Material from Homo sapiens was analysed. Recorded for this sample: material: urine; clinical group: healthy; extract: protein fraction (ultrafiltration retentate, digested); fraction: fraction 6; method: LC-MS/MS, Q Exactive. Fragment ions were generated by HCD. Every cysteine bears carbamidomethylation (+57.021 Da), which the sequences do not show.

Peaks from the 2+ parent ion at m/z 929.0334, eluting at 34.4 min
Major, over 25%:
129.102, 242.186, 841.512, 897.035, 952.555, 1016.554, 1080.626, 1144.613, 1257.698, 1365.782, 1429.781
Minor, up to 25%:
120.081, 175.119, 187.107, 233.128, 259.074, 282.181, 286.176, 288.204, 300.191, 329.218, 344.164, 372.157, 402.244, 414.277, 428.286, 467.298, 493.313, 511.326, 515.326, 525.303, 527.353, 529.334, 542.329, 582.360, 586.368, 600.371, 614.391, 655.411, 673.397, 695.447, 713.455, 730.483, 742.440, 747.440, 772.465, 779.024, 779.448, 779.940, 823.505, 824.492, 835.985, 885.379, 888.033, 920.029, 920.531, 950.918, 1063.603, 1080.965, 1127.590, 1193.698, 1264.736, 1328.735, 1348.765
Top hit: VSLKTALQPM(ox)VSALNIR
How sure: firm
Mods: oxidation on M10
Backbone bonds with an ion: 14 of 16
Protein: Uromodulin (UMOD, P07911)
Taxon: Homo sapiens
Order taken from the database: V1-S2, P9-M10
Assignments: y1 +R at 175.119, y2 +I at 288.204, y3 +N at 402.244, y4 +L at 515.326, y5 +A at 586.368, y6 +S at 673.397, y7 +V at 772.465, y9 +PM(ox) at 1016.554, y10 +Q at 1144.613, y11 +L at 1257.698, y12 +A at 1328.735, y13 +T at 1429.781, y14(2+) +K at 779.448, y15(2+) +L at 835.985, b2 +VS at 187.107, b3 +L at 300.191, b4 +K at 428.286, b5 +T at 529.334, b6 +A at 600.371, b7 +L at 713.455, b8 +Q at 841.512, y9-CH4SO at 952.555, y10-NH3 at 1127.590, y11-CH4SO at 1193.698, y12-CH4SO at 1264.736, y13-CH4SO at 1365.782, y14-CH4SO(2+) at 747.440, b3-H2O at 282.181, b5-H2O at 511.326, b6-H2O at 582.360, b7-H2O at 695.447, b8-H2O at 823.505, b8-NH3 at 824.492, parent-CH4SO(2+) at 897.035, parent-H2O(2+) at 920.029, LK internal at 242.186, TAL internal at 286.176, SLK internal at 329.218, PM(ox)V internal at 344.164, parent-H2O(2+) M+1 at 920.531